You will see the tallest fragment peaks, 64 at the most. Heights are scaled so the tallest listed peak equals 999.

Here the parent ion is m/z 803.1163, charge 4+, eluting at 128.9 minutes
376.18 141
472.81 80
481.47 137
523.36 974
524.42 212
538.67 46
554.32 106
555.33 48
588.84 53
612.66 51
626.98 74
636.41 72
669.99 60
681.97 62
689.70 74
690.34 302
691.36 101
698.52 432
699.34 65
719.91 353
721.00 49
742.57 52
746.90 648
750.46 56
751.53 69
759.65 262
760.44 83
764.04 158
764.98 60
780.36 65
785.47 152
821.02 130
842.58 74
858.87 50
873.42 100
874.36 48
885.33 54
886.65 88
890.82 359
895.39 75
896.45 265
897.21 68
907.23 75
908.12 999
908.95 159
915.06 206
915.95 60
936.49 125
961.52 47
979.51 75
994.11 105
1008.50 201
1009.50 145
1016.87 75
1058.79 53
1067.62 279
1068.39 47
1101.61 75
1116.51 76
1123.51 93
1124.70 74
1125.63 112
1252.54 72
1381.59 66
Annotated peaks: y1 at 376.18; y2 at 523.36; y3 at 636.41; y4 at 750.46; y6 at 961.52; y6 2+ at 481.47; y9 2+ at 669.99; y10 2+ at 698.52; y11 2+ at 764.04; y12 2+ at 821.02; y13 2+ at 886.65; y14 2+ at 915.06; y15 2+ at 979.51; y17 2+ at 1101.61; b5 at 780.36; b6 at 895.39; b7 at 1008.50; b8 at 1123.51; b9 at 1252.54; b10 at 1381.59; b11 2+ at 719.91; b12 2+ at 785.47; b13 2+ at 842.58; b14 2+ at 908.12; b15 2+ at 936.49; b16 2+ at 994.11; b17 2+ at 1067.62; y2 13C at 524.42; b7 13C at 1009.50; b8 13C at 1124.70
Sequence: [TMT6plex]-YDSGQDLDEEGMNMGDFDPNNIFK[TMT6plex] (prob. 0.99)
Mods: a TMT 6/10/11-plex tag on the N-terminus and a TMT 6/10/11-plex tag on K24 | Monoisotopic mass: 3208.4371 Da | Backbone bonds with an ion: 18 of 23 | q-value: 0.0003 | Protein match: DnaJ homolog subfamily C member 7 (DNAJC7, Q99615) | Residues: 447-470 | Species: Homo sapiens | Observed mass: 3208.436 Da

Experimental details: Material from Homo sapiens was analysed. Recorded for this sample: fraction: 18. The peptides result from digestion with trypsin. Data were collected with CID fragmentation on Orbitrap Fusion Lumos. Low-resolution MS/MS; allow 0.5 m/z on fragment masses.